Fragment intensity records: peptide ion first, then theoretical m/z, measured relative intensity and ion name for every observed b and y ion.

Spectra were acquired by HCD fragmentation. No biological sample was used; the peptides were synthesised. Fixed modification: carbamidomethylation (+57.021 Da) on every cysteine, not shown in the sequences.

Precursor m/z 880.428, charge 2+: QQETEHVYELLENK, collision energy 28
147.113 = 0.181 (y1)
257.124 = 0.221 (b2)
261.156 = 1.000 (y2)
386.167 = 0.115 (b3)
390.198 = 0.418 (y3)
487.215 = 0.028 (b4)
503.282 = 0.346 (y4)
572.749 = 0.041 (b9^2+)
572.803 = 0.059 (y9^2+)
616.257 = 0.046 (b5)
616.366 = 0.259 (y5)
629.291 = 0.082 (b10^2+)
637.325 = 0.008 (y10^2+)
685.833 = 0.024 (b11^2+)
687.849 = 0.059 (y11^2+)
745.409 = 0.164 (y6)
750.354 = 0.026 (b12^2+)
752.370 = 0.105 (y12^2+)
753.316 = 0.104 (b6)
807.376 = 0.097 (b13^2+)
816.399 = 0.071 (y13^2+)
852.385 = 0.176 (b7)
908.472 = 0.416 (y7)
1007.541 = 0.181 (y8)
1015.448 = 0.050 (b8)
1144.600 = 0.228 (y9)
1257.575 = 0.112 (b10)
1273.642 = 0.077 (y10)
1370.659 = 0.087 (b11)
1374.690 = 0.111 (y11)
1499.701 = 0.083 (b12)
1503.733 = 0.134 (y12)
1613.744 = 0.010 (b13)

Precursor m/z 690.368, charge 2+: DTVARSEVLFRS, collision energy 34
106.050 = 0.146 (y1)
217.082 = 0.348 (b2)
262.151 = 0.080 (y2)
316.150 = 0.058 (b3)
387.187 = 0.035 (b4)
409.219 = 0.063 (y3)
522.303 = 0.072 (y4)
543.289 = 0.057 (b5)
621.372 = 0.108 (y5)
632.854 = 1.000 (y11^2+)
637.846 = 0.267 (b11^2+)
750.414 = 0.071 (y6)
759.363 = 0.124 (b7)
837.446 = 0.161 (y7)
858.432 = 0.160 (b8)
971.516 = 0.158 (b9)
1118.584 = 0.055 (b10)

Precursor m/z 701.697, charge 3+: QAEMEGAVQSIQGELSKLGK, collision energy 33
147.113 = 0.115 (y1)
200.103 = 0.212 (b2)
204.134 = 0.294 (y2)
317.218 = 0.247 (y3)
329.146 = 0.192 (b3)
416.250 = 0.054 (y8^2+)
445.313 = 0.157 (y4)
480.280 = 0.062 (y9^2+)
532.345 = 0.327 (y5)
536.822 = 0.026 (y10^2+)
580.338 = 0.110 (y11^2+)
589.229 = 0.067 (b5)
644.367 = 0.173 (y12^2+)
645.429 = 0.273 (y6)
646.250 = 0.055 (b6)
693.901 = 0.164 (y13^2+)
717.287 = 0.215 (b7)
729.420 = 0.028 (y14^2+)
757.930 = 0.358 (y15^2+)
774.472 = 0.119 (y7)
816.356 = 0.129 (b8)
822.452 = 0.263 (y16^2+)
831.493 = 1.000 (y8)
887.972 = 0.115 (y17^2+)
952.493 = 0.057 (y18^2+)
959.552 = 0.647 (y9)
988.012 = 0.023 (y19^2+)
1072.636 = 0.212 (y10)
1159.668 = 0.537 (y11)
1287.727 = 0.146 (y12)
1386.795 = 0.025 (y13)

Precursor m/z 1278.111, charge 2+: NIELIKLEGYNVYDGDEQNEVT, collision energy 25
120.066 = 0.025 (y1)
219.134 = 0.057 (y2)
228.134 = 0.350 (b2)
348.177 = 0.023 (y3)
357.177 = 0.566 (b3)
462.219 = 0.076 (y4)
470.261 = 1.000 (b4)
583.345 = 0.490 (b5)
590.278 = 0.106 (y5)
644.351 = 0.023 (b11^2+)
693.885 = 0.020 (b12^2+)
711.440 = 0.083 (b6)
719.321 = 0.031 (y6)
824.524 = 0.408 (b7)
891.369 = 0.058 (y8)
953.567 = 0.718 (b8)
983.476 = 0.027 (b17^2+)
1006.396 = 0.109 (y9)
1010.588 = 0.147 (b9)
1047.505 = 0.056 (b18^2+)
1104.526 = 0.072 (b19^2+)
1169.048 = 0.240 (b20^2+)
1173.651 = 0.262 (b10)
1218.582 = 0.035 (b21^2+)
1268.528 = 0.043 (y11)
1287.694 = 0.126 (b11)
1382.571 = 0.068 (y12)
1386.763 = 0.375 (b12)
1549.826 = 0.184 (b13)
1602.655 = 0.061 (y14)
1664.853 = 0.162 (b14)
1721.875 = 0.032 (b15)
1836.901 = 0.067 (b16)
1844.782 = 0.017 (y16)
1965.944 = 0.053 (b17)
1972.877 = 0.033 (y17)

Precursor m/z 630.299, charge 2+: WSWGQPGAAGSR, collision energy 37
175.119 = 0.063 (y1)
274.119 = 0.119 (b2)
308.164 = 0.035 (y7^2+)
319.172 = 0.033 (y3)
390.210 = 0.050 (y4)
460.198 = 0.006 (b3)
461.247 = 0.023 (y5)
517.219 = 0.007 (b4)
518.268 = 0.070 (y6)
615.321 = 1.000 (y7)
743.379 = 0.071 (y8)
800.401 = 0.375 (y9)
986.480 = 0.208 (y10)
1073.512 = 0.149 (y11)